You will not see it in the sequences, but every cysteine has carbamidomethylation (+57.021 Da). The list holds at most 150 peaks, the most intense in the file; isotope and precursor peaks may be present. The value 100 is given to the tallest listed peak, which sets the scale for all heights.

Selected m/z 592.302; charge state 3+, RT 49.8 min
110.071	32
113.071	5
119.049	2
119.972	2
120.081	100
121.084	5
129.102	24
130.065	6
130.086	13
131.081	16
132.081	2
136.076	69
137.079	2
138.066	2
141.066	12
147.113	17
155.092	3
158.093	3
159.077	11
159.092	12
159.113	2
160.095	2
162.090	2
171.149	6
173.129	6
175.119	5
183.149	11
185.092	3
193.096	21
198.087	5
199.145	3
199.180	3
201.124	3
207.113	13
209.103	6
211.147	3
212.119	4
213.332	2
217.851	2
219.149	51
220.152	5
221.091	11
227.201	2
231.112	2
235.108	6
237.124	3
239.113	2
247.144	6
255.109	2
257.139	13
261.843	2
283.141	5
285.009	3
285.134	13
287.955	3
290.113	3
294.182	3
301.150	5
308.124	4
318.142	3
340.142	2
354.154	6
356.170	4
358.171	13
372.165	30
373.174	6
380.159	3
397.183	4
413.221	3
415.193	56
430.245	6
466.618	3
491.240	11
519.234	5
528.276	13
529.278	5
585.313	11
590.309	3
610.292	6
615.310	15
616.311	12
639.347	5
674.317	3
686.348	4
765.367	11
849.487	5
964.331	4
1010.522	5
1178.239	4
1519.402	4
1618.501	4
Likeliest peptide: FVYAHFPINASIGGD(-18.01)GK (confidence 85%)
Modifications: dehydration on D15
Molecular formula: C84H119N21O22
Monoisotopic mass: 1773.8839 Da
Bond coverage: 9 of 16
Observed mass: 1773.884 Da
Residues whose order the peaks leave open: F1-V2, Y3-F6, P7-N9, D15-G16
Fragment annotation:
y1: 147.113
y3: 301.150
y4: 358.171
y5: 415.193
y6: 528.276
y7: 615.310
y8: 686.348
y11: 1010.522
b2: 247.144
b6: 765.367
y1-H2O: 129.102
y1-NH3: 130.086
y3-H2O: 283.141
y5-H2O: 397.183
a2: 219.149
int. AS-CO: 131.081
int. AS-H2O: 141.066
int. AS: 159.077
int. SI-CO: 173.129
int. SI: 201.124
int. YA-CO: 207.113
int. AH: 209.103
int. YA: 235.108
int. HF-CO: 257.139
int. HF: 285.134
int. AHF: 356.170
int. YAH: 372.165
int. YAHF: 519.234
imm H: 110.071
imm F: 120.081
imm Y: 136.076
imm F 13C: 121.084
imm Y 13C: 137.079
a2 13C: 220.152
y6 13C: 529.278
y7 13C: 616.311

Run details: The sample derives from Arabidopsis thaliana. The sample: material: seedlings, 3 days old; strain: Col-0; genotype: pACTIN2::FLAG-eL18y transgenic; extract: anti-FLAG immunoprecipitate; method: in-gel digest, nanoLC-MS/MS Q Exactive. Protease used: trypsin. Note that fragmentation was by HCD.